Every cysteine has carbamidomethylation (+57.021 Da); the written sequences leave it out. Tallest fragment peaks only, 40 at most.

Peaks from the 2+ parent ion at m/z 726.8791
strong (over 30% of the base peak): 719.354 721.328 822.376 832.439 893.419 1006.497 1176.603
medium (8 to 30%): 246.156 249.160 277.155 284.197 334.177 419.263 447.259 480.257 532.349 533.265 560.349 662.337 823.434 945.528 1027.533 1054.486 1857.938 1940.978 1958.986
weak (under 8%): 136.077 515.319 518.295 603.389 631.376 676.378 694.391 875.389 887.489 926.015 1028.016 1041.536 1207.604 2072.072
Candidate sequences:
- YIGLLATGMTADAR [0.50]
- YLGLLATGMTADAR [0.50]
Leucine and isoleucine cannot be told apart here.
Neutral mass: 1451.744 Da
Annotation (best match): 893.42: y9, 1006.50: y10, 721.33: y7, 822.38: y8, 1176.60: y12, 334.18: b3, 419.26: a4, 447.26: b4, 560.35: b5, 249.16: a2, 532.35: a5, 533.27: y5, 277.16: b2, 246.16: y2, 284.20: internal-IGL, 136.08: immonium Y, 631.38: b6, 1207.60: b12, 603.39: a6
Likely also present: AASHITLECALQTHPNITIIGEEVASK (4+, m/z 726.63): 480.26: b5, 662.34: y6, 694.39: b7, 719.35: y7, 823.43: b8, 832.44: y8, 945.53: y9

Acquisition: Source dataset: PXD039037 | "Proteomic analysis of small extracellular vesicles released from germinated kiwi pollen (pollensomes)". The sample analysed here came from Actinidia chinensis. EVs pelleted by ultracentrifugation (100000 g) from germination medium, lysed in RIPA, S-trap trypsin digestion, RP-HPLC (C18 microflow) on TripleTOF 6600+, data-dependent acquisition (Top 30). Experimental condition: material: extracellular vesicles from pollen; treatment: germinated pollen; medium: germination medium (10% sucrose, boric acid, calcium nitrate). Proteolytic enzyme: trypsin. Acquisition instrument: TripleTOF 6600.